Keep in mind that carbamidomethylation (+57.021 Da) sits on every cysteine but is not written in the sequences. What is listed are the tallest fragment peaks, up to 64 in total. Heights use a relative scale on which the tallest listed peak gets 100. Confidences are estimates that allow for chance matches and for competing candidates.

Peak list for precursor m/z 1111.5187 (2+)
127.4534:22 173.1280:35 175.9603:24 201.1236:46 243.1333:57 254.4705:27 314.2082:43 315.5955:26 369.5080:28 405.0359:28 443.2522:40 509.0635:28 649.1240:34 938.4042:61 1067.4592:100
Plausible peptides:
1. SLLEIDNEQLESNEEASSSK 90%
Mods: none | Chemical formula: C90H148N24O41 | Calculated monoisotopic mass: 2221.0234 Da | Bond coverage: 5 of 19 | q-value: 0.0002 | From protein: Replication factor C subunit 1 (LOC113492940, A0A7E5VDX1) | Residues: 119-138 | Residues whose order the peaks leave open: S1-L2, I5-L10, S12-K20
Peaks accounted for:
938.4042  y9
1067.4592  y10
201.1236  b2
314.2082  b3
443.2522  b4
173.1280  a2
243.1333  int(LE)

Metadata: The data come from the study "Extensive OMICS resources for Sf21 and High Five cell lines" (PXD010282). Species in the dataset: Spodoptera frugiperda and Trichoplusia ni. The protease here was trypsin. Fragment peaks have been charge-reduced to 1+ wherever their charge could be determined.